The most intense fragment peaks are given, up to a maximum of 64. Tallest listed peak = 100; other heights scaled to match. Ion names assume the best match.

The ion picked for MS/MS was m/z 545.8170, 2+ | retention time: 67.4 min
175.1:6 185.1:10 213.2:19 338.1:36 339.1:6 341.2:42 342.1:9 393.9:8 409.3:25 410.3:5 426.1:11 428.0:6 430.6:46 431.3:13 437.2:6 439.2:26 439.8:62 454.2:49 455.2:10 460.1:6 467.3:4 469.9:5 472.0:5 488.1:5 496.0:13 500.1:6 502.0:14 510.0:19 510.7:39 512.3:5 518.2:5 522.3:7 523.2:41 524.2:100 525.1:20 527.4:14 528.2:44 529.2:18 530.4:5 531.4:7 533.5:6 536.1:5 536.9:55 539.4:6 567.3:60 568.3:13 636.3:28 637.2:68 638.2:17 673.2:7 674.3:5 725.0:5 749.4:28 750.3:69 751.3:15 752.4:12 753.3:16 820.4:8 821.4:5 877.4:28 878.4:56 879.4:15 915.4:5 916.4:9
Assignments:
175.1 y1
185.1 a2
213.2 b2
338.1 y2
341.2 b3
437.2 b4-NH3
439.8 y7 2+
454.2 b4
455.2 b4 M+1
524.2 y4
525.1 y4 M+1
536.9 parent-H2O 2+
567.3 b5
568.3 b5 M+1
637.2 y5
638.2 y5 M+1
750.3 y6
751.3 y6 M+1
753.3 b7
878.4 y7
879.4 y7 M+1
916.4 b8
Top candidate: VLQLIN[Deamidated]AYR
Probability correct: 85%
Modifications: deamidation on N6; Elemental formula: C50H83N13O14; Intensity explained: 57%; Cleavages seen: 6 of 8; Neutral mass: 1089.619 Da

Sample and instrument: The sample is from Escherichia coli. Recorded for this sample: method: C18 nanoLC, Orbitrap Fusion Lumos, positive mode, DDA CID. Digestion enzyme: trypsin. Fragment ions were generated by CID. Expect fragment mass errors of up to 0.5 m/z.